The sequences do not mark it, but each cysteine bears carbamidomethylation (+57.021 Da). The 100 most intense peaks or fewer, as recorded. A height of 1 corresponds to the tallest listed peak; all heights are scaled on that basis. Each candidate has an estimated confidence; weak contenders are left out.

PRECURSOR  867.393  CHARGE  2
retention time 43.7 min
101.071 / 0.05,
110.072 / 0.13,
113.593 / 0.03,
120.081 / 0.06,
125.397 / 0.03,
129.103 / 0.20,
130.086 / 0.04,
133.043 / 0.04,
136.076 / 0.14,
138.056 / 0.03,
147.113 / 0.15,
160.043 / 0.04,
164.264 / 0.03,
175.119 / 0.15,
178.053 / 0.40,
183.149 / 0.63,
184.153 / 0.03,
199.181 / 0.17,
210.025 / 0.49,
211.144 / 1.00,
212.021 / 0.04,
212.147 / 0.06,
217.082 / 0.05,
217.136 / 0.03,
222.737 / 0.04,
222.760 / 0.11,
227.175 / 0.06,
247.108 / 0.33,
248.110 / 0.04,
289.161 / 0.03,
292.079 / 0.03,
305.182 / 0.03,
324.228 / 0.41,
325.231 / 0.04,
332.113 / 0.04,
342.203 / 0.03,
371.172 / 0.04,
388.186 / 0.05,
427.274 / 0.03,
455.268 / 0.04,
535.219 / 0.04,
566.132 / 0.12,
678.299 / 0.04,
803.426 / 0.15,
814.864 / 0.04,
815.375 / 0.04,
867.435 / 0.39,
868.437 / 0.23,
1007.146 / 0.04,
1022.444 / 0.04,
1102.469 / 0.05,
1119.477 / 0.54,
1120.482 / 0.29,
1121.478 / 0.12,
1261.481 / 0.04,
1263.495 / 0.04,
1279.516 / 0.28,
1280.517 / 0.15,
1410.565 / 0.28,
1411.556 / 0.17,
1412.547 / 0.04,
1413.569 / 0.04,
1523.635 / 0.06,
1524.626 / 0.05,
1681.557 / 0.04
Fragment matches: 175.119 is y1; 289.161 is y2; 678.299 is y5; 1119.477 is y9; 1279.516 is y10; 1410.565 is y11; 1523.635 is y12; 211.144 is b2; 324.228 is b3; 455.268 is b4; 1102.469 is y9-NH3; 183.149 is a2; 427.274 is a4; 199.181 is internal LI-CO; 227.175 is internal LI; 292.079 is internal MC; 101.071 is imm. Q; 133.043 is imm. C(cam); 184.153 is a2 iso1; 212.147 is b2 iso1; 325.231 is b3 iso1; 1120.482 is y9 iso1; 1121.478 is y9 iso2; 1280.517 is y10 iso1; 1524.626 is y12 iso1
Top candidate: PLIMCPSQECQTNR
Conf.: secure, 99%
Molecular formula: C69H116N22O24S3; Calculated mass: 1732.7695 Da; Organism: Homo sapiens; Precursor neutral mass: 1732.771 Da; Order not shown by the fragments: P1-L2, P6-E9, C10-T12

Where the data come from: Sample: Homo sapiens. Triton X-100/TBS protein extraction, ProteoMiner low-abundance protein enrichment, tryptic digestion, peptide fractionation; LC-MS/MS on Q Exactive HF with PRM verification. The sample: material: colon tissue; method: LC-MS/MS, Q Exactive HF. Fragmentation: HCD.